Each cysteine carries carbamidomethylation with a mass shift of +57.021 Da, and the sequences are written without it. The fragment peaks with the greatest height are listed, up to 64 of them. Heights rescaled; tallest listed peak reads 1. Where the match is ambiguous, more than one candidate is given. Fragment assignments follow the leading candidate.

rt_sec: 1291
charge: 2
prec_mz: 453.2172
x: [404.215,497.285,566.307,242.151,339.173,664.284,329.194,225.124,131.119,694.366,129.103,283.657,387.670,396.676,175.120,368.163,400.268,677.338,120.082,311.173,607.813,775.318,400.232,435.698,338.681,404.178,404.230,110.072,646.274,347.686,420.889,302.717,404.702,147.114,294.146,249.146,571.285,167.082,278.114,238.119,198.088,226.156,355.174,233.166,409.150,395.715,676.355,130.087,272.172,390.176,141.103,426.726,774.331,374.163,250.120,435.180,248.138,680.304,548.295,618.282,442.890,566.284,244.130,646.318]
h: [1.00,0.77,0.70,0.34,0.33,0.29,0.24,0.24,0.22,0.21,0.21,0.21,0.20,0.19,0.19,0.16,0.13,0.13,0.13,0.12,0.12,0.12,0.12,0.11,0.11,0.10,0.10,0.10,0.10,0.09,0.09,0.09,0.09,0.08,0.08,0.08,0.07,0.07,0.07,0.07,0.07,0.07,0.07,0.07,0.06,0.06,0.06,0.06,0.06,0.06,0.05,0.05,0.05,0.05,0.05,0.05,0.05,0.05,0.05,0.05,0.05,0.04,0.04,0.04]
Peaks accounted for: 175.120 = y1 +R, 272.172 = y2 +P, 329.194 = y3 +G, 400.232 = y4 +A, 497.285 = y5 +P, 249.146 = y5^2, 664.284 = y6 +S(+79.97), 396.676 = y7^2 +Q, 242.151 = b2 +IQ, 409.150 = b3 +S(+79.97), 566.307 = y6-H3PO4, 646.274 = y6-H2O, 283.657 = y6-H3PO4^2, 694.366 = y7-H3PO4, 774.331 = y7-H2O, 775.318 = y7-NH3, 347.686 = y7-H3PO4^2, 387.670 = y7-H2O^2, 225.124 = b2-NH3, 311.173 = b3-H3PO4, 404.230 = precursor-H3PO4^2
Top hit: IQS(+79.97)PAGPR [0.99]
Modifications: phosphorylation on S3
Intensity explained: 49%
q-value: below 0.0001
Source protein: Catenin alpha-3 (CTNNA3, Q9UI47)
Protein positions: 835-842
Order not fixed by the main ion series: none

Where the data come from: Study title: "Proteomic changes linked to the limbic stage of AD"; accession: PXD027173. The biological source of the sample is Homo sapiens. Experimental condition: material: brain tissue, perirhinal cortex; clinical group: Alzheimer's disease (Braak stage III-IV); extract: Fe(III)-IMAC phosphopeptide enrichment. Proteins were cut into peptides with trypsin. Instrument and fragmentation method: Q Exactive HF, HCD.